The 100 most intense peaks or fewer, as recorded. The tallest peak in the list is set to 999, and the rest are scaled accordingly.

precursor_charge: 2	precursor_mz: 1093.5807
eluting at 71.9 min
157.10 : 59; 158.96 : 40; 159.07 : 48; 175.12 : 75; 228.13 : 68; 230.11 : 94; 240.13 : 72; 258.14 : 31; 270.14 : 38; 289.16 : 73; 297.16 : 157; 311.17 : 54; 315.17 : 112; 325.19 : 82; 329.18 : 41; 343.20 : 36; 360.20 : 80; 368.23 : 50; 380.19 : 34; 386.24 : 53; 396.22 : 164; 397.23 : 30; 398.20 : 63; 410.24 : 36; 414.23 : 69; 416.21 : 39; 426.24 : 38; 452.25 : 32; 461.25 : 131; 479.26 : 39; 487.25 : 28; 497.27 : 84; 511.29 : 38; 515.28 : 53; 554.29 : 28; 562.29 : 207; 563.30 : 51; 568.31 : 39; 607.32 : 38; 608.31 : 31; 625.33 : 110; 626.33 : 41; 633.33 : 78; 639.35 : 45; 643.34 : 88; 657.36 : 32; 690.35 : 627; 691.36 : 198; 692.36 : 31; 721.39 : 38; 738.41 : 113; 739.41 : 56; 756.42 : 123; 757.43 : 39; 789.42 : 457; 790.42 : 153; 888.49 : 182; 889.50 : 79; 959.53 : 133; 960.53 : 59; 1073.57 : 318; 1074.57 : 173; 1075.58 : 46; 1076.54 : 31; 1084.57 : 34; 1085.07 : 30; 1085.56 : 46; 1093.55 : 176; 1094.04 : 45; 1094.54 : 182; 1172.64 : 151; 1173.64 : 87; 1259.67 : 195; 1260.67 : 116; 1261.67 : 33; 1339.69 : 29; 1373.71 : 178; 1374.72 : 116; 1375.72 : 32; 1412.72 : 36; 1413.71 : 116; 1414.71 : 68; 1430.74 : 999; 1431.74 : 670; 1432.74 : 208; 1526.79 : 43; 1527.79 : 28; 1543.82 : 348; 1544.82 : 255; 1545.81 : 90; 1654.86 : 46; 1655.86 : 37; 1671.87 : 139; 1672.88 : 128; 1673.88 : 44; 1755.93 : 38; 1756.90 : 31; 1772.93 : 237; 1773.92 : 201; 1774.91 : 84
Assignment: GVASVTQIGNSVNAVVGATTANR, high, 99%
Modifications: none
Chemical formula: C90H156N30O33
Calculated monoisotopic mass: 2185.1451 Da
Precursor error: +0.8 ppm
Bond coverage: 21 of 22
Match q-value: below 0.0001
Organism: Ectocarpus siliculosus
Assignments: 175.12 y1+, 289.16 y2+, 360.20 y3+, 461.25 y4+, 562.29 y5+, 633.33 y6+, 690.35 y7+, 789.42 y8+, 888.49 y9+, 959.53 y10+, 1073.57 y11+, 1172.64 y12+, 1259.67 y13+, 1373.71 y14+, 1430.74 y15+, 1543.82 y16+, 1671.87 y17+, 1772.93 y18+, 157.10 b2+, 228.13 b3+, 315.17 b4+, 414.23 b5+, 515.28 b6+, 643.34 b7+, 756.42 b8+, 1412.72 y15-H2O+, 1413.71 y15-NH3+, 1526.79 y16-NH3+, 1654.86 y17-NH3+, 297.16 b4-H2O+, 396.22 b5-H2O+, 497.27 b6-H2O+, 625.33 b7-H2O+, 738.41 b8-H2O+, 386.24 a5+, 1084.57 p-H2O++, 159.07 int. AS, 230.11 int. TQ, 240.13 int. VAS-H2O, 258.14 int. VAS, 311.17 int. VTQ-H2O, 325.19 int. TQI-H2O, 329.18 int. VTQ, 343.20 int. TQI, 416.21 int. SVTQ, 397.23 b5-H2O+ M+1, 563.30 y5+ M+1, 691.36 y7+ M+1, 692.36 y7+ M+2, 739.41 b8-H2O+ M+1, 757.43 b8+ M+1, 790.42 y8+ M+1, 889.50 y9+ M+1, 960.53 y10+ M+1, 1074.57 y11+ M+1, 1075.58 y11+ M+2, 1085.07 p-H2O++ M+1, 1173.64 y12+ M+1, 1260.67 y13+ M+1, 1261.67 y13+ M+2, 1374.72 y14+ M+1, 1375.72 y14+ M+2, 1414.71 y15-NH3+ M+1, 1431.74 y15+ M+1, 1432.74 y15+ M+2, 1527.79 y16-NH3+ M+1, 1544.82 y16+ M+1, 1545.81 y16+ M+2, 1655.86 y17-NH3+ M+1, 1672.88 y17+ M+1, 1673.88 y17+ M+2, 1773.92 y18+ M+1

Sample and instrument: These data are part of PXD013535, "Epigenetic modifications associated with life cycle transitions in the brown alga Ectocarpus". The sample was taken from Ectocarpus siliculosus. Sample conditions: strain: Ec32; material: histones from isolated nuclei; extract: acid-extracted histones, SDS-PAGE gel band, protease digest. Cleavage enzyme: trypsin. Peptides were fragmented with HCD and the spectra were recorded on Q Exactive HF-X.